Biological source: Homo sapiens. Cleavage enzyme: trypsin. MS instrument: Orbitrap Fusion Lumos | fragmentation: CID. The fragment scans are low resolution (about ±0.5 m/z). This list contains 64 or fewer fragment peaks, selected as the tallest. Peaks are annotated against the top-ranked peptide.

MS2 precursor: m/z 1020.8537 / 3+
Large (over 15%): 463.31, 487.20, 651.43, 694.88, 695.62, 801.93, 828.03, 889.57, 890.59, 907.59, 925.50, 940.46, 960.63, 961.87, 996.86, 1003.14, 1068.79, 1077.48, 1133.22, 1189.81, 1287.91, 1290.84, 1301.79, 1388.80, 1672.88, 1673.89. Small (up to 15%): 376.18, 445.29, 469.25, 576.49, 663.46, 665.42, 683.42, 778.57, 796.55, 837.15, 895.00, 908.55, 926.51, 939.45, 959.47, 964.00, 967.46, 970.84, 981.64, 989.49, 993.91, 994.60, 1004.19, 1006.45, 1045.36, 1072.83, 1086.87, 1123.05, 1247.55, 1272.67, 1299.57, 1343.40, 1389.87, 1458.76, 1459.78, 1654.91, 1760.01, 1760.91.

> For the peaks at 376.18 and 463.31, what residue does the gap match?
The distance between the peaks is 87.13, which fits the residue mass of serine (S), 87.03.

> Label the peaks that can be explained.
376.18 y1, 463.31 y2, 576.49 y3, 663.46 y4, 889.57 y6, 960.63 y7, 1301.79 y10, 651.43 y10++, 1388.80 y11, 694.88 y11++, 801.93 y13++, 895.00 y15++, 1068.79 y18++, 1133.22 y19++, 1189.81 y20++, 1287.91 y22++, 487.20 b6, 683.42 b8, 796.55 b9, 925.50 b10, 1272.67 b13, 1458.76 b15, 1672.88 b17, 837.15 b17++, 1760.01 b18, 1086.87 b22++, 1299.57 b26++, 469.25 b6-H2O, 778.57 b9-H2O, 907.59 b10-H2O, 994.60 b11-H2O, 1654.91 b17-H2O, 828.03 b17-H2O++, 1290.84 b26-H2O++, 445.29 y2-H2O or y6++, 665.42 b8-H2O or b14++, 1343.40 b27++ or y24-NH3++, 890.59 y6 isotope, 908.55 b10-H2O isotope, 926.51 b10 isotope, 1389.87 y11 isotope, 1459.78 b15 isotope, 1673.89 b17 isotope, 1760.91 b18 isotope

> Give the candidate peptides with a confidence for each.
SLGTGAPVIESPYGETISPEDAPESISK(tmt) (prob. 99%)